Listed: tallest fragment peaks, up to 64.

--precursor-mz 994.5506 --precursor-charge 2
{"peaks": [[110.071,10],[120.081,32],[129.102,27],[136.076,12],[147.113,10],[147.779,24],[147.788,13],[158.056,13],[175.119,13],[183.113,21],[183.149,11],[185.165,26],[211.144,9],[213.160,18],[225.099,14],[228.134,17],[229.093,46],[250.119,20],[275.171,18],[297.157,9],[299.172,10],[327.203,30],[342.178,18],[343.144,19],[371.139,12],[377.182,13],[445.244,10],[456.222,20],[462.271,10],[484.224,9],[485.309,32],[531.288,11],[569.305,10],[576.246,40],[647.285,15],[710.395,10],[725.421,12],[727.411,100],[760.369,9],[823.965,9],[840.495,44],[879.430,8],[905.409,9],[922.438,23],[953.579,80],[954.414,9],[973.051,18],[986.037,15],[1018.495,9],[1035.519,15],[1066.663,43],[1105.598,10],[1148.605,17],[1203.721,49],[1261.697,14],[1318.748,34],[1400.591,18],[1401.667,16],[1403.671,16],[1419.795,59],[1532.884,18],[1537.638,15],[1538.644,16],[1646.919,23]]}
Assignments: 175.119 y1; 531.288 y4; 727.411 y6; 840.495 y7; 953.579 y8; 1066.663 y9; 1203.721 y10; 1318.748 y11; 1419.795 y12; 710.395 y12++; 1532.884 y13; 1646.919 y14; 823.965 y14++; 922.438 b8; 1035.519 b9; 1148.605 b10; 1261.697 b11; 905.409 b8-NH3; 1018.495 b9-NH3; 986.037 prec-NH3++; 183.149 int(IP-CO); 211.144 int(IP); 228.134 int(LN); 299.172 int(ALN); 327.203 int(VQV); 110.071 imm H
ID: [+42.0106]-N[+0.9840]ALNITDHIIIPVQVER
Reliability: firm, 99%
Elemental formula: C88H146N24O28; Share of listed intensity explained: 51%; Cleavages seen: 11 of 16; Observed mass: 1987.087 Da; Residues the ladder does not order: N1-L3, P12-V13, Q14-E16

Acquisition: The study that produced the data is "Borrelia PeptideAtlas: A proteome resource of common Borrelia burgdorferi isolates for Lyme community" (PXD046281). The biological source of the sample is Borreliella burgdorferi.